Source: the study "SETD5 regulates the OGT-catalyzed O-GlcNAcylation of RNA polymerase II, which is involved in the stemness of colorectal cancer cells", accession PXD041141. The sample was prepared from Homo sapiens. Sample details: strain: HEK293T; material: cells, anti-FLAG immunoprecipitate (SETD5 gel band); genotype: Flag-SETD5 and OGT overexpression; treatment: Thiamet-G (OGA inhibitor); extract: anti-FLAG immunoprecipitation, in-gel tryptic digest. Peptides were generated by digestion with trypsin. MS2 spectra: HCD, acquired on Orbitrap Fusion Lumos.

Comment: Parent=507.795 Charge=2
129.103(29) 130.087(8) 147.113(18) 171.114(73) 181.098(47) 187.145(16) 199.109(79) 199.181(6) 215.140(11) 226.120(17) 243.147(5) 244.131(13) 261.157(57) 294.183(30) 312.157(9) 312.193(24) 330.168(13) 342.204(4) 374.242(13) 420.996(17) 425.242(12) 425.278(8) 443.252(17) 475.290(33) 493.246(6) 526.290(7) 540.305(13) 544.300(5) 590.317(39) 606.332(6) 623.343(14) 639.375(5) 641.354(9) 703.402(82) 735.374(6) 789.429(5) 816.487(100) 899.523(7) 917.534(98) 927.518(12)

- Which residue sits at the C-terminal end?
  Lysine, i.e. K.

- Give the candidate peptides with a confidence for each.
  1. PTILDTINK (0.99)

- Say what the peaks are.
  129.103 (y1-H2O), 130.087 (y1-NH3), 147.113 (y1), 171.114 (a2), 181.098 (b2-H2O), 187.145 (int(TI-CO)), 199.109 (b2), 215.140 (int(TI)), 243.147 (y2-H2O), 244.131 (y2-NH3), 261.157 (y2), 294.183 (b3-H2O), 312.157 (int(LDT-H2O)), 312.193 (b3), 330.168 (int(LDT)), 342.204 (int(ILD)), 374.242 (y3), 425.278 (b4), 443.252 (int(TILD)), 475.290 (y4), 540.305 (b5), 590.317 (y5), 623.343 (b6-H2O), 641.354 (b6), 703.402 (y6), 816.487 (y7), 899.523 (y8-H2O), 917.534 (y8)